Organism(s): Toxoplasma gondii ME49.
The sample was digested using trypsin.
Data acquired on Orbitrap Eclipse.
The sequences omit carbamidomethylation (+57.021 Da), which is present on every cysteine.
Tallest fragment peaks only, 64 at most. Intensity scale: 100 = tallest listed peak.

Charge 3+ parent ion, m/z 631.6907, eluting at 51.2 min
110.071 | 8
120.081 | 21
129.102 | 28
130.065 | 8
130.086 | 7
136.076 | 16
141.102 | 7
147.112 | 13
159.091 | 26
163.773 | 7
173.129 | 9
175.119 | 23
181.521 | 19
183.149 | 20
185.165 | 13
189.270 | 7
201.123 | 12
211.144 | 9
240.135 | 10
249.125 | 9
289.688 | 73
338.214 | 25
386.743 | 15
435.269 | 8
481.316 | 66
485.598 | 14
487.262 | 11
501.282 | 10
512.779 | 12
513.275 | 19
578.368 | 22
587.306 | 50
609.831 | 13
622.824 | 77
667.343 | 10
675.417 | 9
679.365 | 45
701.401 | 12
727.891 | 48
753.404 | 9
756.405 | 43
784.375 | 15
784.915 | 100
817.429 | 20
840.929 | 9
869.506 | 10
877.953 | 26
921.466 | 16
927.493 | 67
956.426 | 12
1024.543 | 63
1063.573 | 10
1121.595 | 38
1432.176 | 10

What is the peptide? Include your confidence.
KPAAIPPPPPPEISAAPSR
ID confidence: 99%

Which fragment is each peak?
b6++ = 289.688 | y9 = 927.493 | b5 = 481.316 | y10 = 1024.543 | y11 = 1121.595 | b7++ = 338.214 | y1 = 175.119 | b6 = 578.368 | b8++ = 386.743 | y12++ = 609.831 | y10++ = 512.779 | y7 = 701.401 | y5 = 501.282 | internal PAA = 240.135 | b7 = 675.417 | b9++ = 435.269

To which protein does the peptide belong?
Uncharacterized protein (TGME49_226660, S8F0Z2), residues 3341 to 3359.